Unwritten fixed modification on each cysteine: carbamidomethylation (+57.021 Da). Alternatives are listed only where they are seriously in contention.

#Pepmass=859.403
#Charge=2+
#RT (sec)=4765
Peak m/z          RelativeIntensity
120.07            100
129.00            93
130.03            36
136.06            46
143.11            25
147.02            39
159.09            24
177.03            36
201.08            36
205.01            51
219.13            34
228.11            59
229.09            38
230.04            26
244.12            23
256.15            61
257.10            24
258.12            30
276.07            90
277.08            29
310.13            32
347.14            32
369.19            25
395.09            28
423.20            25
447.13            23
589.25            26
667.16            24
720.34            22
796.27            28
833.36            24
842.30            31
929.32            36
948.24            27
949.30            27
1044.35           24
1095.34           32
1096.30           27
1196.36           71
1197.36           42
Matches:
- GFAFVTFDDEEIAEK [firm]
Mods: none
Calculated mass: 1716.7883 Da
Share of listed intensity explained: 49%
Bonds covered: 9 of 14
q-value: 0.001
Matched peaks: y1 +K 147.02; y3 +AE 347.14; y5 +EI 589.25; y7 +DE 833.36; y8 +D 948.24; y9 +F 1095.34; y10 +T 1196.36; b2 +GF 205.01; b4 +AF 423.20; y1-H2O 129.00; a2 177.03; a4 395.09; y2 or b3 276.07; immonium F 120.07; y9 M+1 1096.30; y10 M+1 1197.36

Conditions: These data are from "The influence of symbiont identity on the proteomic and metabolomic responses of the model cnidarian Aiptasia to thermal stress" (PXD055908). Sample from Exaiptasia diaphana. The study asks how the identity of the dinoflagellate symbiont (native Breviolum minutum versus non-native Symbiodinium microadriaticum or Durusdinium trenchii) shapes the host proteome and metabolome response of the anemone Aiptasia to heat stress. Inoculated anemones were kept at control temperature or ramped to 32 °C, with 5 replicate jars per symbiont and temperature, and the host fraction was analysed. The sample: material: host tissue fraction (symbionts removed). Proteolysis was carried out with trypsin. Instrument: Orbitrap Fusion Lumos (fragmentation by HCD). Fragment m/z values are accurate only to about 0.5.